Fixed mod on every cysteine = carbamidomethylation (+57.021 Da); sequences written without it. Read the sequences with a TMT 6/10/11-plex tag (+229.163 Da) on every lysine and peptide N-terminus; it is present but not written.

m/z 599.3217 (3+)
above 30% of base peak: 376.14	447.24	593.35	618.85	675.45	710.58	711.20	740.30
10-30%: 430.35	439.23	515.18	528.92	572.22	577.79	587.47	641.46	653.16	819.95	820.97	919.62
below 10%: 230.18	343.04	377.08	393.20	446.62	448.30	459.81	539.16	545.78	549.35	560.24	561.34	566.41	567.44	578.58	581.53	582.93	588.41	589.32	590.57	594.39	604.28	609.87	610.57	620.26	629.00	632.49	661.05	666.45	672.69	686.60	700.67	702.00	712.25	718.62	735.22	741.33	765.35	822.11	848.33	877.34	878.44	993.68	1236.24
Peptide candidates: {"M(ox)ASTELDQDLAK": "99%"}
Mods: oxidation on M1; Error: -0.4 ppm; Explained intensity: 53%; Protein match: Neurofascin (Nfasc, Q810U3); Position in protein: 593-604; Organism: Mus musculus; Neutral mass: 1794.943 Da; Specificity: one end was not made by the enzyme; Residues the ladder does not order: A2-E5, D7-D9
What each peak is: 376.14 y1, 447.24 y2, 560.24 y3, 459.81 y6 2+, 710.58 y11 2+, 765.35 b5, 878.44 b6, 618.85 b9 2+, 711.20 b11 2+, 572.22 y8-NH3 2+ or y8-H2O 2+, 675.45 y4 or b10 2+, 593.35 precursor-H2O 3+

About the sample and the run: Organisms in this study: Homo sapiens and Mus musculus. The sample: material: hippocampus; tmt channels: Ubqln2 knockout and wild type littermates mixed; method: TMT10-plex SPS-MS3, Orbitrap Fusion; fraction: 12. Proteins were proteolysed with trypsin. The peptide ions were fragmented by CID. Low-resolution MS/MS; allow 0.5 m/z on fragment masses.